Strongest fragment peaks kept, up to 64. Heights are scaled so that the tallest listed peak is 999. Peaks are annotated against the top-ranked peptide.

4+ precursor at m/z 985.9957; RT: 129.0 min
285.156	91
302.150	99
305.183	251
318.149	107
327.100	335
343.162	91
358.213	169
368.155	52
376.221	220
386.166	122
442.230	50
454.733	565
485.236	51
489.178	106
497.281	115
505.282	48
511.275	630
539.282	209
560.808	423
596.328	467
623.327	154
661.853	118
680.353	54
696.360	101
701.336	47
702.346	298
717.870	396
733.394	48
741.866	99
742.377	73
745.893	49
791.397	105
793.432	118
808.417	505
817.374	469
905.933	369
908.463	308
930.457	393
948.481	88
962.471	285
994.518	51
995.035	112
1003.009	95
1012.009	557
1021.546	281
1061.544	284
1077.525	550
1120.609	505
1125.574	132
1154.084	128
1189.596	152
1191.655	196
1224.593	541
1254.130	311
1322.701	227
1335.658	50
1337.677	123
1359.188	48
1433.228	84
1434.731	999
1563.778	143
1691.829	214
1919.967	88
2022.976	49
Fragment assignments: 305.183 -> y3; 376.221 -> y4; 539.282 -> y5; 702.346 -> y6; 817.374 -> y7; 930.457 -> y8; 1077.525 -> y9; 1224.593 -> y10; 1337.677 -> y11; 1434.731 -> y12; 717.870 -> y12++; 1563.778 -> y13; 1691.829 -> y15; 623.327 -> b5; 680.353 -> b6; 793.432 -> b7; 908.463 -> b8; 454.733 -> b8++; 1021.546 -> b9; 511.275 -> b9++; 1120.609 -> b10; 560.808 -> b10++; 1191.655 -> b11; 596.328 -> b11++; 1322.701 -> b12; 661.853 -> b12++; 741.866 -> b13++; 791.397 -> b14++; 905.933 -> b16++; 962.471 -> b17++; 1012.009 -> b18++; 1061.544 -> b19++; 1125.574 -> b20++; 1154.084 -> b21++; 1189.596 -> b22++; 1254.130 -> b23++; 1359.188 -> b25++; 343.162 -> y6-NH3++; 1003.009 -> b18-H2O++; 285.156 -> internal VQG; 358.213 -> internal PLF; 386.166 -> internal QGAE; 442.230 -> internal VNDL; 489.178 -> internal C[Carbamidomethyl]VND; 505.282 -> internal PLFF; 733.394 -> internal PLFFLD
Possible peptides:
#1 RHDTIGIDLVAMC[Carbamidomethyl]VNDLVVQGAEPLFFLDYYATGK [high]
PTMs: carbamidomethylation on C13
Elemental formula: C178H274N44O53S2
Backbone bonds with an ion: 27 of 34
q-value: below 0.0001
Measured neutral mass: 3939.954 Da

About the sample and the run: Species in the dataset: Escherichia coli and Bacillus subtilis subsp. subtilis 6051-HGW. Sample details: strain: K12; material: cells; medium: M9 minimal medium with glucose; treatment: glucose-2-13C labeling; dose: 0% 13C2 glucose (natural abundance). For digestion, trypsin was used. MS2 spectra: HCD, acquired on Q Exactive Plus.